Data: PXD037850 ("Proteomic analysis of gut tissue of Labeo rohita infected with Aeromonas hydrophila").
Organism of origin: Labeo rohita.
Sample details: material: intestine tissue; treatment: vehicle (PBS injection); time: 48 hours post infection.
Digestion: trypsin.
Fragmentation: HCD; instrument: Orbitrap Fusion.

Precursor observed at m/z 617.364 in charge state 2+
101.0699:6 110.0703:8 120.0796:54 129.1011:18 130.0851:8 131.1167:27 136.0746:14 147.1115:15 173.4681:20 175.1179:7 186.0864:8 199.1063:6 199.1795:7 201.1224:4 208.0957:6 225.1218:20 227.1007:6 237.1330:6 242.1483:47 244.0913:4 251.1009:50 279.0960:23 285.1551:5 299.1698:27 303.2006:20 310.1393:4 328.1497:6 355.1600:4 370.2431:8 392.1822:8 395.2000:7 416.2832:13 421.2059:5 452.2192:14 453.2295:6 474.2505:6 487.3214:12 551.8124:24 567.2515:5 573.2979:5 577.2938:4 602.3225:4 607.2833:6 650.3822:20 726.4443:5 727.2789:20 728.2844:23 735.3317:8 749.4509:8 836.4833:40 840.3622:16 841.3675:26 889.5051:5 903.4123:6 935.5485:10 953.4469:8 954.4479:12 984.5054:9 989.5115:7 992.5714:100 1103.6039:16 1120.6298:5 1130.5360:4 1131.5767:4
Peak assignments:
* 101.0699 = immonium Q
* 129.1011 = y(1)-18
* 130.0851 = y(1)-17
* 136.0746 = immonium Y
* 147.1115 = y(1)
* 186.0864 = int QG
* 225.1218 = b(2)-17
* 242.1483 = b(2)
* 285.1551 = int QGV
* 299.1698 = b(3)
* 303.2006 = y(3)
* 416.2832 = y(4)
* 421.2059 = int SVYA
* 487.3214 = y(5)
* 551.8124 = y(11)-18^2
* 650.3822 = y(6)
* 749.4509 = y(7)
* 836.4833 = y(8)
* 935.5485 = y(9)
* 992.5714 = y(10)
* 1103.6039 = y(11)-17
* 1120.6298 = y(11)
Putative peptide: IQGVSVYAIGVK
Posterior probability: 99%
Intensity explained: 49%; Cleavages seen: 10 of 11; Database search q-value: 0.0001; Protein match: Collagen alpha-6(VI) chain (H4Q32_017381, A0ABQ8LZM1); Position in protein: 674-685; Taxon: Labeo rohita